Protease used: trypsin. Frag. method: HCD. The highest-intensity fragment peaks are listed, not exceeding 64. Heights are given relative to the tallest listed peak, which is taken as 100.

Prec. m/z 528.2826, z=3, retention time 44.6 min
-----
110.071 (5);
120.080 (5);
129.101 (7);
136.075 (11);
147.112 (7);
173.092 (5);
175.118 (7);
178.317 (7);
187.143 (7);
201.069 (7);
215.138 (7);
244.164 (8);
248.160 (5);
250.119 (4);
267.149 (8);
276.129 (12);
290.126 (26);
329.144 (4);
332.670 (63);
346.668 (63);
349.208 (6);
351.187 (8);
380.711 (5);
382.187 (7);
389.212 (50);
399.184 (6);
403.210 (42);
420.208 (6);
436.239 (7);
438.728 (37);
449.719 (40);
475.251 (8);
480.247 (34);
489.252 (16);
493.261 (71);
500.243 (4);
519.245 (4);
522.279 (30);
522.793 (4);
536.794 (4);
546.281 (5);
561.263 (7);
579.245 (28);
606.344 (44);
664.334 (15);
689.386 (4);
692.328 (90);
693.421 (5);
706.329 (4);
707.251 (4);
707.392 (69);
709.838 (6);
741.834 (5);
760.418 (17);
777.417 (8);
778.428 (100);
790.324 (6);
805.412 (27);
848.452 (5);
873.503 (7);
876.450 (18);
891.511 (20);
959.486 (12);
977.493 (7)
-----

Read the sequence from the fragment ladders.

The 3+ precursor at m/z 528.2826 corresponds to a neutral mass of 1581.826 Da.

y ladder as read from the C-terminus, with water plus a proton (19.018) as the base:
y1 147.112: +128.094 = K
y2 248.160: +101.048 = T
y3 349.208: +101.048 = T
y4 436.239: +87.031 = S
y5 493.261: +57.022 = G
y6 606.344: +113.083 = L/I
y7 707.392: +101.048 = T
y8 778.428: +71.036 = A
y9 891.511: +113.083 = L/I
Delta mass, final y ion to intact peptide (MH+): 691.32 = unidentified residues

b series, read from the N-terminus, beginning at a proton (1.007):
b ion 351.187: +350.180 = unidentified residues
b ion 579.245: +228.058 = C(+125.05)
b ion 692.328: +113.083 = L/I
b ion 805.412: +113.084 = L/I
b ion 876.450: +71.038 = A
b ion 977.493: +101.043 = T

From these steps alone: (350.180 Da)C[+125.0477]LLATLGSTTK. L stands for leucine or isoleucine, which have the same mass.

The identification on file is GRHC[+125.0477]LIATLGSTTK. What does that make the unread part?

GRH accounts for the 350.180 gap (calc. 350.181).
Its calculated mass is 1581.830 Da, and the precursor gives 1581.826.

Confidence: firm, 99%
Fragment ions: 778.428 y8, 692.328 b5, 493.261 y5, 707.392 y7, 346.668 b5++, 606.344 y6, 403.210 b6++, 438.728 b7++, 480.247 b8-H2O++, 522.279 prec-H2O+++, 579.245 b4, 805.412 b6, 290.126 b4++, 891.511 y9, 876.450 b7, 760.418 y8-H2O, 489.252 b8++, 664.334 a5, 959.486 b8-H2O, 475.251 y5-H2O, 351.187 b3, 777.417 a6, 436.239 y4, 187.143 int(TL-CO), 977.493 b8, 215.138 int(TL), 873.503 y9-H2O, 147.112 y1, 129.101 y1-H2O, 349.208 y3, 248.160 y2, 173.092 int(AT), 110.071 Imm-H, 380.711 y8-H2O++, 848.452 a7, 689.386 y7-H2O